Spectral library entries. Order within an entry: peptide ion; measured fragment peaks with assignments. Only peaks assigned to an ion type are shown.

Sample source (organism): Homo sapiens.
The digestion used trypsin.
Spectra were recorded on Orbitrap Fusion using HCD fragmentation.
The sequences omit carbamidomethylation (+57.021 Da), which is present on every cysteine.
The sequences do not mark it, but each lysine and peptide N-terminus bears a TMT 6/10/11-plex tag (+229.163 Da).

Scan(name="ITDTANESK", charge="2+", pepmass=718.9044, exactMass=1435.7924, peaks=[(230.170, 1.00, "intact tag"), (559.329, 0.87, "b3"), (1094.553, 0.84, "y8"), (878.479, 0.73, "y6"), (343.254, 0.56, "b1"), (710.396, 0.50, "prec-NH3²⁺"), (463.308, 0.40, "y2"), (709.900, 0.35, "prec-H2O²⁺"), (315.259, 0.31, "a1"), (974.500, 0.29, "b7"), (993.505, 0.26, "y7"), (777.430, 0.24, "y5"), (706.395, 0.24, "y4"), (376.276, 0.23, "y1"), (660.378, 0.19, "b4"), (731.413, 0.19, "b5"), (444.301, 0.18, "b2"), (592.352, 0.15, "y3"), (1061.530, 0.15, "b8"), (845.458, 0.14, "b6"), (976.484, 0.04, "y7-NH3"), (946.502, 0.04, "a7"), (1076.534, 0.04, "y8-H2O"), (860.471, 0.04, "y6-H2O"), (703.422, 0.04, "a5"), (689.373, 0.04, "y4-NH3")])
Chance of being right: 99%

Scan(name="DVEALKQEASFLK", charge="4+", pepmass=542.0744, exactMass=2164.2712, peaks=[(376.275, 1.00, "y1"), (489.360, 0.73, "y2"), (557.847, 0.49, "b6²⁺"), (120.081, 0.39, "F immonium"), (230.170, 0.35, "intact tag"), (644.345, 0.32, "b4"), (723.462, 0.28, "y4"), (686.398, 0.24, "b8²⁺"), (621.876, 0.24, "b7²⁺"), (756.426, 0.23, "b10-H2O²⁺"), (765.433, 0.19, "b10²⁺"), (573.308, 0.18, "b3"), (721.917, 0.18, "b9²⁺"), (636.429, 0.17, "y3"), (444.264, 0.10, "b2"), (102.055, 0.09, "E immonium"), (794.501, 0.08, "y5"), (245.183, 0.05, "y2²⁺")])
Chance of being right: 99%

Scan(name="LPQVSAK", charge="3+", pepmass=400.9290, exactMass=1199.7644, peaks=[(343.254, 1.00, "b1"), (534.345, 0.80, "y3"), (568.365, 0.80, "b3"), (376.275, 0.61, "y1"), (447.312, 0.47, "y2"), (230.170, 0.29, "intact tag"), (540.371, 0.19, "a3"), (315.259, 0.14, "a1"), (633.413, 0.12, "y4"), (440.307, 0.09, "b2"), (226.119, 0.06, "internal-PQ"), (667.434, 0.05, "b4"), (639.440, 0.04, "a4"), (516.334, 0.04, "y3-H2O"), (159.076, 0.03, "internal-SA"), (650.409, 0.03, "b4-NH3"), (615.403, 0.02, "y4-H2O"), (736.456, 0.02, "b5-H2O"), (159.113, 0.01, "internal-VS-CO"), (187.108, 0.01, "internal-VS"), (359.248, 0.01, "y1-NH3"), (198.123, 0.01, "internal-PQ-CO")])
Chance of being right: 99%

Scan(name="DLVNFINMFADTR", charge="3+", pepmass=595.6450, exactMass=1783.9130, peaks=[(671.392, 1.00, "b4"), (120.081, 0.64, "F immonium"), (818.461, 0.63, "b5"), (276.166, 0.62, "y2"), (854.383, 0.58, "y7"), (230.170, 0.46, "intact tag"), (609.298, 0.32, "y5"), (557.351, 0.24, "b3"), (740.341, 0.18, "y6"), (458.283, 0.16, "b2"), (175.119, 0.16, "y1"), (462.232, 0.10, "y4"), (837.363, 0.09, "y7-NH3"), (967.468, 0.09, "y8"), (712.360, 0.06, "y12-NH3²⁺"), (228.134, 0.06, "internal-IN"), (104.053, 0.06, "M immonium")])
Chance of being right: 99%

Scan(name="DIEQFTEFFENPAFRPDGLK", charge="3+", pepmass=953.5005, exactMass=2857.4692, peaks=[(546.381, 1.00, "y3"), (1157.056, 0.78, "b17²⁺"), (758.462, 0.70, "y5"), (230.170, 0.60, "intact tag"), (345.197, 0.59, "b1"), (587.324, 0.48, "b3"), (1092.538, 0.48, "b7"), (715.382, 0.46, "b4"), (672.386, 0.43, "y10²⁺"), (376.276, 0.40, "y1"), (947.492, 0.35, "prec-H2O³⁺"), (1239.605, 0.34, "b8"), (862.448, 0.31, "b5"), (883.975, 0.27, "y13²⁺"), (1072.557, 0.27, "y16²⁺"), (120.081, 0.27, "F immonium"), (615.362, 0.26, "y9²⁺"), (1201.104, 0.26, "y18²⁺"), (458.280, 0.25, "b2"), (1137.086, 0.24, "y17²⁺ M+1"), (1229.725, 0.23, "y9"), (1257.641, 0.23, "y19²⁺"), (1051.517, 0.23, "b15²⁺ M+1"), (999.022, 0.22, "y15²⁺"), (1515.719, 0.22, "b10"), (963.502, 0.18, "b6"), (489.359, 0.16, "y2"), (430.288, 0.16, "a2"), (1136.575, 0.15, "y17²⁺"), (1629.753, 0.15, "b11"), (1051.017, 0.14, "b15²⁺"), (834.456, 0.14, "a5"), (1386.675, 0.14, "b9")])
Chance of being right: 99%